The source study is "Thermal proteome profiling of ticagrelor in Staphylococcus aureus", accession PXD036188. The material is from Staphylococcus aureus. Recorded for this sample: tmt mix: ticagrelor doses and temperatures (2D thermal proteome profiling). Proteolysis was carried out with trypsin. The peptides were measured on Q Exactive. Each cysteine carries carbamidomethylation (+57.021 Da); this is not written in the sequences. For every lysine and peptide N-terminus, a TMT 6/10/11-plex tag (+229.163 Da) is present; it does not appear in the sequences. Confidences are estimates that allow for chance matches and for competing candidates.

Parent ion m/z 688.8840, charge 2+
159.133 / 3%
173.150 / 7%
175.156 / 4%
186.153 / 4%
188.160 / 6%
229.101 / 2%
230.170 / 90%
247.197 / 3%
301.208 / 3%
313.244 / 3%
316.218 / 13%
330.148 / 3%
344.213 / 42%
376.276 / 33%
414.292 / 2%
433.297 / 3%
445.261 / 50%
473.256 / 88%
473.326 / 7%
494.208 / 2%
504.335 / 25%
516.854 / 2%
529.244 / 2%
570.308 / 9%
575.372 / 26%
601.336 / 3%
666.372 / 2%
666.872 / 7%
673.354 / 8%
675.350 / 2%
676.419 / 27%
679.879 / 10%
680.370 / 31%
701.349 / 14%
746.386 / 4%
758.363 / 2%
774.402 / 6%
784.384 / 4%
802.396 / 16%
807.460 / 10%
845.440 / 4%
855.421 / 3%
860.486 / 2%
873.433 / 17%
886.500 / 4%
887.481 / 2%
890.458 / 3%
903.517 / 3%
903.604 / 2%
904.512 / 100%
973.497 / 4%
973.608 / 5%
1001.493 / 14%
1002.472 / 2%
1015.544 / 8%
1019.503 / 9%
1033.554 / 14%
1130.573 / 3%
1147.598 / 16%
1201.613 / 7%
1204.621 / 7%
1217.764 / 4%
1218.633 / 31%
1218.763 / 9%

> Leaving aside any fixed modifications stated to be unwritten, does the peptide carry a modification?
The answer is no.

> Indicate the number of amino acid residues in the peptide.
Residue count: 8.

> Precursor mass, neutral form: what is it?
With 1.00728 as the proton mass, (m/z − 1.00728) × 2 = 1375.753 Da.

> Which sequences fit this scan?
  NEPMTAQK [secure]

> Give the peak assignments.
int(PM) = 229.101; tag ion = 230.170; a1 = 316.218; int(PMT) = 330.148; b1 = 344.213; y1 = 376.276; a2 = 445.261; b2 = 473.256; y2 = 504.335; int(PMTAQ) = 529.244; b3 = 570.308; y3 = 575.372; a4 = 673.354; y4 = 676.419; parent-H2O^2+ = 679.879; parent-NH3^2+ = 680.370; b4 = 701.349; a5 = 774.402; b5-H2O = 784.384; b5 = 802.396; y5 = 807.460; a6 = 845.440; b6-H2O = 855.421; b6 = 873.433; y6-H2O = 886.500; y6-NH3 = 887.481; y6 = 904.512; a7 = 973.497; b7 = 1001.493; y7-H2O = 1015.544; y7 = 1033.554

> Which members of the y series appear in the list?
y1, y2, y3, y4, y5, y6 and y7.

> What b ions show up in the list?
b1, b2, b3, b4, b5, b6 and b7.